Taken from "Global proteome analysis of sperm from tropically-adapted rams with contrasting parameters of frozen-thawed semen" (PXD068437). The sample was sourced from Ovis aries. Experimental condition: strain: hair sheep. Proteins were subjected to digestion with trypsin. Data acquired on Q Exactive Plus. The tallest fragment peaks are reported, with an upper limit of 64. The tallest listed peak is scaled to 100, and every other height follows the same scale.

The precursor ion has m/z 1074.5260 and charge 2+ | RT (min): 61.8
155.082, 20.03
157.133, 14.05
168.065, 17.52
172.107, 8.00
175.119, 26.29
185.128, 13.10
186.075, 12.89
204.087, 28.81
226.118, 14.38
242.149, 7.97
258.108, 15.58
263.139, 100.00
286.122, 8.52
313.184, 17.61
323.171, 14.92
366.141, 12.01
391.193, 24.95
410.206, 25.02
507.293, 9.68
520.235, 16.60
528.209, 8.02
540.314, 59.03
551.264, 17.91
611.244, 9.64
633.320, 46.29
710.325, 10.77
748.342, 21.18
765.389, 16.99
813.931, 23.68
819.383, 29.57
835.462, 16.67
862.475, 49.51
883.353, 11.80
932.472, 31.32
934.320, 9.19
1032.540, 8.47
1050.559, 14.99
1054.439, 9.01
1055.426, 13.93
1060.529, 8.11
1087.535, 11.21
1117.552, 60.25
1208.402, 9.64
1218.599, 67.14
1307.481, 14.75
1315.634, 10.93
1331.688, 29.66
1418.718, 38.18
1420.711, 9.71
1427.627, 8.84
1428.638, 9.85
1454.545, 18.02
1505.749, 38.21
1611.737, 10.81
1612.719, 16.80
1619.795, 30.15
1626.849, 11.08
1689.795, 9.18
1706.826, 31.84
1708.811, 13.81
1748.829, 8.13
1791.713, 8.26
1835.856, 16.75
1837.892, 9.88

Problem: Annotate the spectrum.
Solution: a2 157.133 | y1 175.119 | b2 185.128 | int. LQ 242.149 | int. QE 258.108 | b3 313.184 | y3 391.193 | y4 520.235 | y5 633.320 | y6 748.342 | y7 819.383 | y8 932.472 | y9 1060.529 | y10 1117.552 | y11 1218.599 | y12 1331.688 | y13 1418.718 | y14 1505.749 | y15 1619.795 | y16-NH3 1689.795 | y16 1706.826 | y17 1835.856

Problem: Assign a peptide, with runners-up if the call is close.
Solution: ALQESNSSLTGQLADLESER [confident, 99%]